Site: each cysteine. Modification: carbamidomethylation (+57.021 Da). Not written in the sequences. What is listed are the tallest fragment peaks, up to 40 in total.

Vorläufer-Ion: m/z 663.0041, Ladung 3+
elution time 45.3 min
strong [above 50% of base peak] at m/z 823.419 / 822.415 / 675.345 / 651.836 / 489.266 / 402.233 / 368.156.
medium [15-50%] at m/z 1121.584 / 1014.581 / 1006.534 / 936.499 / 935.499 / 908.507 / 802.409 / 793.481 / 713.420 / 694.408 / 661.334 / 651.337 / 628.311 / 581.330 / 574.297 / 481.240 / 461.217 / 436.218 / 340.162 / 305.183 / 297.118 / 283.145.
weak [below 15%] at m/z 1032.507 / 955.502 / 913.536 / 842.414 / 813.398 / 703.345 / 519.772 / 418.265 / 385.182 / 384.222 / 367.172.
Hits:
1. QSIRPEMITEVELPGCK - fairly confident, 90%
Chemical formula: C84H143N23O28S2; Precursor mass error: -0.5 ppm; Bonds covered: 6 of 16; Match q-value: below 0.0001
Fragment matches: {"y4": 461.217, "y5": 574.297, "y6": 703.345, "y7": 802.409, "y9": 1032.507, "b7": 842.414, "b8": 955.502, "b9-18(2+)": 519.772}

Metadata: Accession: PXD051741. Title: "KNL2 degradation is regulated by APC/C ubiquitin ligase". The sample was taken from Arabidopsis thaliana. Recorded for this sample: extract: IgG bead affinity purification, in-gel tryptic digest. Proteins were cut into peptides with trypsin. Spectrometer: maXis.